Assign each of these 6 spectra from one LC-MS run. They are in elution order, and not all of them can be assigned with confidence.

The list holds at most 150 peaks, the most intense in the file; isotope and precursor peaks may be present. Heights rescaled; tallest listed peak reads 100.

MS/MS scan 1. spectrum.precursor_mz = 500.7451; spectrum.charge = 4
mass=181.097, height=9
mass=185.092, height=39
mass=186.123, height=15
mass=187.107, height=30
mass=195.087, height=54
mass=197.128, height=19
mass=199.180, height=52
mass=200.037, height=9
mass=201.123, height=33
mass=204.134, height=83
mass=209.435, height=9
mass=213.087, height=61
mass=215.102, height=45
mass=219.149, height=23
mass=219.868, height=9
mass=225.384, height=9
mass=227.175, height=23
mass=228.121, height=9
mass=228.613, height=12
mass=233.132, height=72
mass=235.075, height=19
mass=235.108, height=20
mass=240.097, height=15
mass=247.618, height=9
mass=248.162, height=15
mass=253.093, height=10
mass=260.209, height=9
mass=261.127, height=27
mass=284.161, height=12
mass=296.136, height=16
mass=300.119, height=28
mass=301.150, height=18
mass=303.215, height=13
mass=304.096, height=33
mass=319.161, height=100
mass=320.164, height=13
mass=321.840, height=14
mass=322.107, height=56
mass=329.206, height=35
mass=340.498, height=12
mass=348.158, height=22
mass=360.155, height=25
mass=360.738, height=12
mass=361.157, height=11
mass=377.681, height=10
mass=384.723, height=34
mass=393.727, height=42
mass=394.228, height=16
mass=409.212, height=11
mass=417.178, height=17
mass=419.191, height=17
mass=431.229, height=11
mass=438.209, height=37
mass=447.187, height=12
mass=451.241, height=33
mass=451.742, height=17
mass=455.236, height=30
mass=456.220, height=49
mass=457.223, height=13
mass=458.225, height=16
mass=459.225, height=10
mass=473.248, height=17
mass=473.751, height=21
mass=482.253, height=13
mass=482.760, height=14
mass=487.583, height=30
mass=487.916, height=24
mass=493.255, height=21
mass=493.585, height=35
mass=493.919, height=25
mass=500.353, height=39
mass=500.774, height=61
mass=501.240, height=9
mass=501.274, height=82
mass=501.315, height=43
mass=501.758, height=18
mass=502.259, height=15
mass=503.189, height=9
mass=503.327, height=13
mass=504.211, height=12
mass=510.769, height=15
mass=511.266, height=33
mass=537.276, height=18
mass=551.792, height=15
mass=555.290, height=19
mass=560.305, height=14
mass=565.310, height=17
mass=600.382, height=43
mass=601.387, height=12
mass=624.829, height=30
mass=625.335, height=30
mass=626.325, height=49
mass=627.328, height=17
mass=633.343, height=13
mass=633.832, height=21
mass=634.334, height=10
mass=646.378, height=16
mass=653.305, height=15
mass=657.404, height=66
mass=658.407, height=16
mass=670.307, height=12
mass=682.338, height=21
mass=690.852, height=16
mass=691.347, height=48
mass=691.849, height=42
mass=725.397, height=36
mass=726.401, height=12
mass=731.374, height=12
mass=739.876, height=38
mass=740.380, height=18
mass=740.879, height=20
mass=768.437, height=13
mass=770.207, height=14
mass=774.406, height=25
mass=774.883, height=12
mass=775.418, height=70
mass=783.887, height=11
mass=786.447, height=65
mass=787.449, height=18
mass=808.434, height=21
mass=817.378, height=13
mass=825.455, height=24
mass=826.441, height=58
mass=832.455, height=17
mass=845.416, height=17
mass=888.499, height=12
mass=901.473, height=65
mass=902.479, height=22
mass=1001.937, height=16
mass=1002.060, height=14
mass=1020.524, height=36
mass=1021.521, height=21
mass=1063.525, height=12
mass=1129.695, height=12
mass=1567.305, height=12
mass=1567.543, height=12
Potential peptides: unidentified

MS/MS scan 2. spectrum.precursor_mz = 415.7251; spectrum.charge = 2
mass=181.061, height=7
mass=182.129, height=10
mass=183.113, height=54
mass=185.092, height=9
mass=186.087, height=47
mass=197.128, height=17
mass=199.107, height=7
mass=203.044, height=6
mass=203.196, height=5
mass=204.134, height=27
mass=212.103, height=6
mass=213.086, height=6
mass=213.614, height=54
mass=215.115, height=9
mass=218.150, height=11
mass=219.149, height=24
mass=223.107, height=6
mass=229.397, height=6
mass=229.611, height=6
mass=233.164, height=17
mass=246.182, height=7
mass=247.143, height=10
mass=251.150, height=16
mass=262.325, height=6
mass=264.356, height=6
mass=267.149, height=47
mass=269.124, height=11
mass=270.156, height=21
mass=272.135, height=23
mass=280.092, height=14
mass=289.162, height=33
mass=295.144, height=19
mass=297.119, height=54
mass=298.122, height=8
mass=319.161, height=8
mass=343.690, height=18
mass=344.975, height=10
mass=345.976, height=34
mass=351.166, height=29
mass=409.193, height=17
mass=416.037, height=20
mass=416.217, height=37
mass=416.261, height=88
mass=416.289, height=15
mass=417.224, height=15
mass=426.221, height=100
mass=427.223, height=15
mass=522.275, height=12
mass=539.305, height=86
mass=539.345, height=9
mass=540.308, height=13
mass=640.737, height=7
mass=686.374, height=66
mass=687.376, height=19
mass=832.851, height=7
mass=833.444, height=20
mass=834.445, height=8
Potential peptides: no peptide assigned

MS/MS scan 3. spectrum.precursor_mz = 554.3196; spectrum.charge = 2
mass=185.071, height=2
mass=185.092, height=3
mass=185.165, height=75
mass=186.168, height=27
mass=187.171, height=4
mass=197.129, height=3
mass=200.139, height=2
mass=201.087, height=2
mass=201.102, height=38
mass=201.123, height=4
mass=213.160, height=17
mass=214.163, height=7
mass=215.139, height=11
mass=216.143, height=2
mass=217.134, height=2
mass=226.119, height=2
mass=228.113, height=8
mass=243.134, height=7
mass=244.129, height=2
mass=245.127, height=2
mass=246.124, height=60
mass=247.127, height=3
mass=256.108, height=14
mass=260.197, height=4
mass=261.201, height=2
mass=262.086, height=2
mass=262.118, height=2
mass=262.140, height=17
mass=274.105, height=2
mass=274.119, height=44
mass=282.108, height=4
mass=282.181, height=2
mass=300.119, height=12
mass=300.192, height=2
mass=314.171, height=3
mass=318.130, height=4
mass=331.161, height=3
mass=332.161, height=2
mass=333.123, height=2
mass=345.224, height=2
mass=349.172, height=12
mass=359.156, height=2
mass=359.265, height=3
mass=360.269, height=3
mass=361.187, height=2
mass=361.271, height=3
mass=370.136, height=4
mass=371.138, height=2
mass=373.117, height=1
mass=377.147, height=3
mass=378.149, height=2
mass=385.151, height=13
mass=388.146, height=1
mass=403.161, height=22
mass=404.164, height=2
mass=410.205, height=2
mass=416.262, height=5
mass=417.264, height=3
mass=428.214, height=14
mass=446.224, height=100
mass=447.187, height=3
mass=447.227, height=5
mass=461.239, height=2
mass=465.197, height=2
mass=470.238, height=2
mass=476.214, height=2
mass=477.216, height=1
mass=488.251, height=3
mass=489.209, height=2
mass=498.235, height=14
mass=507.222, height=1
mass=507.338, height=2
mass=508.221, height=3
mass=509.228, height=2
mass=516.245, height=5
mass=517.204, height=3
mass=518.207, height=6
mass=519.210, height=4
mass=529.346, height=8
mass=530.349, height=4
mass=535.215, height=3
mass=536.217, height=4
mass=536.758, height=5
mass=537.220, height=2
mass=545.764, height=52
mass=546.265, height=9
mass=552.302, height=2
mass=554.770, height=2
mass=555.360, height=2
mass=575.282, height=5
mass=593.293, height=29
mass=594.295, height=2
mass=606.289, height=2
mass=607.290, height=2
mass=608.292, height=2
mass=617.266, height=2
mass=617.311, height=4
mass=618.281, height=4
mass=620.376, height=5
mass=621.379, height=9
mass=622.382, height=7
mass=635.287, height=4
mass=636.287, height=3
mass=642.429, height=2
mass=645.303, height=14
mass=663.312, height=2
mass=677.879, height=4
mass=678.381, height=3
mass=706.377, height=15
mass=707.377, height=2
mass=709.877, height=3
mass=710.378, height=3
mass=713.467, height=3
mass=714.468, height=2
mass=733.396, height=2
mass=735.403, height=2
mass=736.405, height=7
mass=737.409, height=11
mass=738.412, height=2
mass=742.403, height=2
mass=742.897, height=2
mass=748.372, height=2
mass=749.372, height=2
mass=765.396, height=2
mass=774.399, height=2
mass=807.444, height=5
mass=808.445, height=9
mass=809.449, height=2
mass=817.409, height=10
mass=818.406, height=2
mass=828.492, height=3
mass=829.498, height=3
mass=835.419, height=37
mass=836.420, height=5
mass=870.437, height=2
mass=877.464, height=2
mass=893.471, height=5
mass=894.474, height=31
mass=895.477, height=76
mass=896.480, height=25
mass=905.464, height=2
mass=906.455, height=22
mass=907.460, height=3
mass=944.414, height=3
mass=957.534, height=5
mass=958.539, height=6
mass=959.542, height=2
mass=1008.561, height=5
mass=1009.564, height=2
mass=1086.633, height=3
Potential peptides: no peptide assigned
Seems to contain ions of: VISADGGFVLK (2+), giving 213.160 is b2; 260.197 is y2; 300.192 is b3; 359.265 is y3; 620.376 is y6; 735.403 is y7; 893.471 is y9

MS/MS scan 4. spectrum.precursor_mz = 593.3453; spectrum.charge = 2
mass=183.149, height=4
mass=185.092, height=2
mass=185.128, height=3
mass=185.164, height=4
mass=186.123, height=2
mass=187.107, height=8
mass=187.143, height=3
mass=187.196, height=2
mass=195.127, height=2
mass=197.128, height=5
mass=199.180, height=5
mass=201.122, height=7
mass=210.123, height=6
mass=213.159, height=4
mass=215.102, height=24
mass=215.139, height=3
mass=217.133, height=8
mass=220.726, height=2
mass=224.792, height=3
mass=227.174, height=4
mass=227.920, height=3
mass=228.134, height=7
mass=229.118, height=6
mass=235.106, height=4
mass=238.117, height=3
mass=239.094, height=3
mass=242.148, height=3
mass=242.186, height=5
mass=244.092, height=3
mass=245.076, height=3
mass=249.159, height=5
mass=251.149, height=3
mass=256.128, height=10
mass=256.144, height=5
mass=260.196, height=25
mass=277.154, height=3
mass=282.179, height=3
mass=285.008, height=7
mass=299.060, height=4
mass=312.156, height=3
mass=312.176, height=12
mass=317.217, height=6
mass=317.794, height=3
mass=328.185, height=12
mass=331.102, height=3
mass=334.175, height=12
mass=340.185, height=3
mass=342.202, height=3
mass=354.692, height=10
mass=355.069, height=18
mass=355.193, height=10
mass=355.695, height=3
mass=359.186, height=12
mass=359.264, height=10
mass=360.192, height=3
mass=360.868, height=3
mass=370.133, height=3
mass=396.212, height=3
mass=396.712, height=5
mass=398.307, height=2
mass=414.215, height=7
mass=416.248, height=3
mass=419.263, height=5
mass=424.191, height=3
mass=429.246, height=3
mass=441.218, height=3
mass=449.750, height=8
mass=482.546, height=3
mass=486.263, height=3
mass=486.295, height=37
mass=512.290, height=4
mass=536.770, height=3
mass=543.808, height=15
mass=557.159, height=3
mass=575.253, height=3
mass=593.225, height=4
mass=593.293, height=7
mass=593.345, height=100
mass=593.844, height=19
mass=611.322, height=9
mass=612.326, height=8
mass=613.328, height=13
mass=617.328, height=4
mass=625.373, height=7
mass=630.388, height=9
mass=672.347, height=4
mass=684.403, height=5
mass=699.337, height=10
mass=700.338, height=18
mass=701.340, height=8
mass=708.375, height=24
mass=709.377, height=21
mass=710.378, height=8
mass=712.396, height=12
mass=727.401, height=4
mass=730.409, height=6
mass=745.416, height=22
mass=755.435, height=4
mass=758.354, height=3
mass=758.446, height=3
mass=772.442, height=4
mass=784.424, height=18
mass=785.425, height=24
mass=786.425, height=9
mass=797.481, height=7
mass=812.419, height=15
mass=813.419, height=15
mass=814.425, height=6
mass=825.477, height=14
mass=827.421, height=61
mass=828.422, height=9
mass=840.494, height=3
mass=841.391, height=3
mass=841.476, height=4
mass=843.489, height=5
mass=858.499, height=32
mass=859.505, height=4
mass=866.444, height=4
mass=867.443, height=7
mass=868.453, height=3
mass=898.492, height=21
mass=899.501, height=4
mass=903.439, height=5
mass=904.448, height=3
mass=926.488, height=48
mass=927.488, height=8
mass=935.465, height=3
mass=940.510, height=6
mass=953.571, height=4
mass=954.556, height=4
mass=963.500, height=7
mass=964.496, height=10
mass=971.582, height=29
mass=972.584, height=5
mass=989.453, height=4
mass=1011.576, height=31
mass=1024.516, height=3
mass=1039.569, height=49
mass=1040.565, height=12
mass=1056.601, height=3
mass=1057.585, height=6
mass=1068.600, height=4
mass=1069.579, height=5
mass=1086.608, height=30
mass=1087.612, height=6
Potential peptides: none found

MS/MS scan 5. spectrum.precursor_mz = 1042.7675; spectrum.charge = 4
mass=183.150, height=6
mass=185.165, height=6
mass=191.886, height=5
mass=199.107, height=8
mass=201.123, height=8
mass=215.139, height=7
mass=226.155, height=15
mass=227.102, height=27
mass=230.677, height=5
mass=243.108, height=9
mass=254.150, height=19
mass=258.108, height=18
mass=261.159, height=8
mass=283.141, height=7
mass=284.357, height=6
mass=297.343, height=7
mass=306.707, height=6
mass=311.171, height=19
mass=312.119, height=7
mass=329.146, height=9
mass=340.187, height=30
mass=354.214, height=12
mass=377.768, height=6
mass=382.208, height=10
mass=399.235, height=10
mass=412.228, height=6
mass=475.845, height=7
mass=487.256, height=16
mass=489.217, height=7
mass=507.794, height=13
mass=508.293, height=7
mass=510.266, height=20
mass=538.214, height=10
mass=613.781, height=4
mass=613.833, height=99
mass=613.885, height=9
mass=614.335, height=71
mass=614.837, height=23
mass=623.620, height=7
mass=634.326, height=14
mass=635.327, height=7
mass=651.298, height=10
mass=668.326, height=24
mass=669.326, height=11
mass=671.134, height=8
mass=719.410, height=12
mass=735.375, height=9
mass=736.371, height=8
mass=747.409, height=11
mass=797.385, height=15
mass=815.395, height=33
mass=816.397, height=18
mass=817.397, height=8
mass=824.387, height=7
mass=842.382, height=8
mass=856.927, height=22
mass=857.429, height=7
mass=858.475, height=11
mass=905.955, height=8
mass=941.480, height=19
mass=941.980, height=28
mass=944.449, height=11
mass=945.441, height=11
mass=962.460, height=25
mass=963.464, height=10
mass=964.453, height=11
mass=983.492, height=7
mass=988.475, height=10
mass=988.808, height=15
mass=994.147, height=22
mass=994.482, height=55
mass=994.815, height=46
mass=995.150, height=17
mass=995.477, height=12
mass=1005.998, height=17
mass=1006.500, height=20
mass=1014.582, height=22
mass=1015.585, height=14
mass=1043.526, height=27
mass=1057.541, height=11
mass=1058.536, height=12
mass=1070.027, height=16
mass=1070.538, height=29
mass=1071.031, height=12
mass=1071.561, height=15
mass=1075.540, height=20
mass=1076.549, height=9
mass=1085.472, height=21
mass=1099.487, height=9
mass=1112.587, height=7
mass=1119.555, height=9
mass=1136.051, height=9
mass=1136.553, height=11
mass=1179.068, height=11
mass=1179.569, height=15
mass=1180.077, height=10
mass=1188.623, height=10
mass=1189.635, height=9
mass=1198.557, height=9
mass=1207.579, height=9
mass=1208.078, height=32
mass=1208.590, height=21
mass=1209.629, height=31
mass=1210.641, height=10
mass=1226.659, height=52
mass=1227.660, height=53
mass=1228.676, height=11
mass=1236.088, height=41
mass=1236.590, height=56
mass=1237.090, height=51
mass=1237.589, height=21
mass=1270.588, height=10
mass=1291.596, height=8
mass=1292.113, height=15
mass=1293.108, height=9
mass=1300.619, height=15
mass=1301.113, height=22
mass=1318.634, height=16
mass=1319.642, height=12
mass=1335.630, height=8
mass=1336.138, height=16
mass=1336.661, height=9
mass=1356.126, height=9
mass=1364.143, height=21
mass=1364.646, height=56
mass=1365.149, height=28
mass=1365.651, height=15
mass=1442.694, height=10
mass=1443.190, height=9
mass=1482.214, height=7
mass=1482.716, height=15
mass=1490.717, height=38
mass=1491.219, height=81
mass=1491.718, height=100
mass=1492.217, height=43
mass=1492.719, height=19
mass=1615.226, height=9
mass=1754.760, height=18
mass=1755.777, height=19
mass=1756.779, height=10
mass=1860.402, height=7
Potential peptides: not identified

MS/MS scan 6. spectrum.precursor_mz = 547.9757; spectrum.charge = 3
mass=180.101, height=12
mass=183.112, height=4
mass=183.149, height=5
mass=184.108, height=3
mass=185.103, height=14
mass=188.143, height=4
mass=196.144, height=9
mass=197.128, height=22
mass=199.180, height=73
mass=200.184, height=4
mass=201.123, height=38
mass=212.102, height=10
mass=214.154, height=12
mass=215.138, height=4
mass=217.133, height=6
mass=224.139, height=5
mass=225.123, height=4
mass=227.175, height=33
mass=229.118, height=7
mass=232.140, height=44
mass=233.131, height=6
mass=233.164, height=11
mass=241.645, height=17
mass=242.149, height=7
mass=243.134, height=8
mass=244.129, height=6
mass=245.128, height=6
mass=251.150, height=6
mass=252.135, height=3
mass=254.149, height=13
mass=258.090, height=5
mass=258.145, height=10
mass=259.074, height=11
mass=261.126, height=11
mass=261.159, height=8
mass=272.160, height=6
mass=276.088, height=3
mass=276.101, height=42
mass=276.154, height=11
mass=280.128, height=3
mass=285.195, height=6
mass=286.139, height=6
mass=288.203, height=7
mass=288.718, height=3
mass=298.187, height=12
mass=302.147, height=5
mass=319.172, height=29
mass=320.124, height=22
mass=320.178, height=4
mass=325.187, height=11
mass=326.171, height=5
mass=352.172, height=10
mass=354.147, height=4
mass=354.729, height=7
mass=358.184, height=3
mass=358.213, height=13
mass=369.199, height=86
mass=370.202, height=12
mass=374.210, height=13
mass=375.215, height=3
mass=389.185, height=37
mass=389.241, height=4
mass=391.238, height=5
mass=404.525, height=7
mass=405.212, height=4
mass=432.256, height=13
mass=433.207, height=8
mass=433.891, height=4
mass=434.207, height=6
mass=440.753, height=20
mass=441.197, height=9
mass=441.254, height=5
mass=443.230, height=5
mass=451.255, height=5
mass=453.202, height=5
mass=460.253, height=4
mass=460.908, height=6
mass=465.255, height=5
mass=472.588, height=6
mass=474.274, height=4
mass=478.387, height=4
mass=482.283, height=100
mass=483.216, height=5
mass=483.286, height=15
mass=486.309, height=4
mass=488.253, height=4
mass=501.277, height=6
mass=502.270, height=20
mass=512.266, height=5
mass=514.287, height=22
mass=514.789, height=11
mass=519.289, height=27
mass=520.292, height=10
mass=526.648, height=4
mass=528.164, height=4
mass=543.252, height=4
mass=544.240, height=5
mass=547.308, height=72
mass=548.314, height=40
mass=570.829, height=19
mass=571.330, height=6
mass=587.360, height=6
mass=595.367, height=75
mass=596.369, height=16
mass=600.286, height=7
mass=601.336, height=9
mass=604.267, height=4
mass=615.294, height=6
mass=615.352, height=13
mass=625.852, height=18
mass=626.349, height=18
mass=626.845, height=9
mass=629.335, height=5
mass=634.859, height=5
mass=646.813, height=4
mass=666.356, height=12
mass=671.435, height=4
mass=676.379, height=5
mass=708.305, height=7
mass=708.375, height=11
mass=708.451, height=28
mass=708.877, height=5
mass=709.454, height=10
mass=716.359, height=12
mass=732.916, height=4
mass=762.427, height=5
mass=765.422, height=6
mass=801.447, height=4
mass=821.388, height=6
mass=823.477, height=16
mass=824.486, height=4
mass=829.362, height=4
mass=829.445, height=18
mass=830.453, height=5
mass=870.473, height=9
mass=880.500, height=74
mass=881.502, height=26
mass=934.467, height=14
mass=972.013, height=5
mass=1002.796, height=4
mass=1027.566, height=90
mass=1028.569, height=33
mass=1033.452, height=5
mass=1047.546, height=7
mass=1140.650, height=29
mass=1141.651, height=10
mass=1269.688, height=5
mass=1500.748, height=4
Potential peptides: no reliable match

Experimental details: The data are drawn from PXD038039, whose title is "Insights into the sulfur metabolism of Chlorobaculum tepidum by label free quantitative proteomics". Source species: Chlorobaculum tepidum TLS. Experimental condition: material: whole cell lysate; time: 20 hours post incubation. The digestion used trypsin. The method of fragmentation was HCD.